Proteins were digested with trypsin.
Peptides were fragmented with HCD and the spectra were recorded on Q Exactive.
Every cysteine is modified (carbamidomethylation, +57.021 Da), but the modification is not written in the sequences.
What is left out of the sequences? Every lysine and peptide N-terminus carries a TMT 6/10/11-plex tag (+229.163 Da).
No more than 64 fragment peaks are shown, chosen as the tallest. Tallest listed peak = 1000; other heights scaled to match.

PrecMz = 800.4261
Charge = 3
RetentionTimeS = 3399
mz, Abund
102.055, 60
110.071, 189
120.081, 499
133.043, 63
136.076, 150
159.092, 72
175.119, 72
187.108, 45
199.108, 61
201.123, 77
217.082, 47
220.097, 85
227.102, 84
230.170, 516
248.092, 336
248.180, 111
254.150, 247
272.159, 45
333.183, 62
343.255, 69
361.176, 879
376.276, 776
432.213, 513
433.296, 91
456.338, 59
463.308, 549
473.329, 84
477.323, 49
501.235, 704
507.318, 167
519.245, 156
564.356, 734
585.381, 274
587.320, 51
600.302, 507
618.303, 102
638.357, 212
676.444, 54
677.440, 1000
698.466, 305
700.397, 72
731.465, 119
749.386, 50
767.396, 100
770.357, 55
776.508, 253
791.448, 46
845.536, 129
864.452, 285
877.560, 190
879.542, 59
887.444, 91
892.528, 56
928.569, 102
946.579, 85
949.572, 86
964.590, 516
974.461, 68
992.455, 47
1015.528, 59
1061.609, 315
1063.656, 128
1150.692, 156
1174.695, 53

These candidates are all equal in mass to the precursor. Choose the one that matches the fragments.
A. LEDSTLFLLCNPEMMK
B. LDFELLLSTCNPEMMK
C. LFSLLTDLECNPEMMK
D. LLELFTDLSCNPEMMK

Answer D: LLELFTDLSCNPEMMK.

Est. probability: 90%
Explained peaks: immonium E at 102.055; immonium F at 120.081; immonium C(cam) at 133.043; tag ion at 230.170; b1 at 343.255; y1 at 376.276; b2 at 456.338; y2 at 507.318; b3 at 585.381; y3 at 638.357; b4 at 698.466; y4-H2O at 749.386; y4 at 767.396; b5 at 845.536; y5 at 864.452; b6-H2O at 928.569; b6 at 946.579; b7 at 1061.609; b8 at 1174.695